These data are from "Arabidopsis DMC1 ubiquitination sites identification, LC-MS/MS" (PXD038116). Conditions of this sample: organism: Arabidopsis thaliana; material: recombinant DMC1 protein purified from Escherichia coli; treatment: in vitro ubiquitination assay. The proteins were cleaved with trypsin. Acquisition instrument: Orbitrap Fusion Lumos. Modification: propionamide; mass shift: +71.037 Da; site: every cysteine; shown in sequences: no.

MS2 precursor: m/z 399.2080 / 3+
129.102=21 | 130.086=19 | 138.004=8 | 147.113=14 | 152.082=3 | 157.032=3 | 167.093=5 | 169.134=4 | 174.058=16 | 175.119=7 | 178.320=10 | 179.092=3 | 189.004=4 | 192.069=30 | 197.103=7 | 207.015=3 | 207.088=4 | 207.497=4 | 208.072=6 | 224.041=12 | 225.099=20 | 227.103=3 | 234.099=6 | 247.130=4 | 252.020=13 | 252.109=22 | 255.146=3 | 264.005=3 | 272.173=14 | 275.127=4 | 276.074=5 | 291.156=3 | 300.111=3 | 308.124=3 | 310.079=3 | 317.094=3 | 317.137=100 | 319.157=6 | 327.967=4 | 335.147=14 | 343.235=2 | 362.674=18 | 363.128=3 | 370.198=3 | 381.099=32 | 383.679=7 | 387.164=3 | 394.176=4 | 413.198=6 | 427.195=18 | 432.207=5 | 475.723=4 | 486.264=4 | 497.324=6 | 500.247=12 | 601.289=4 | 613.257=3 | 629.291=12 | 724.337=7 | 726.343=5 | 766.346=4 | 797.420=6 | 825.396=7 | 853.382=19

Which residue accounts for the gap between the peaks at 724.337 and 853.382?
The interval measures 129.045 and matches glutamate (E), residue mass 129.043.

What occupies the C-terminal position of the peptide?
The residue is lysine (K).

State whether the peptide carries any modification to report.
Nope.

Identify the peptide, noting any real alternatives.
* SHIRDDEPVK 0.99

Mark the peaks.
129.10 -> y1-H2O, 130.09 -> y1-NH3, 147.11 -> y1, 197.10 -> a2, 207.09 -> b2-H2O, 225.10 -> b2, 343.24 -> y3, 362.67 -> b6(2+), 370.20 -> y9(3+), 387.16 -> int RDD, 427.20 -> b7(2+), 475.72 -> b8(2+), 486.26 -> y8(2+), 500.25 -> int IRDD, 724.34 -> b6, 853.38 -> b7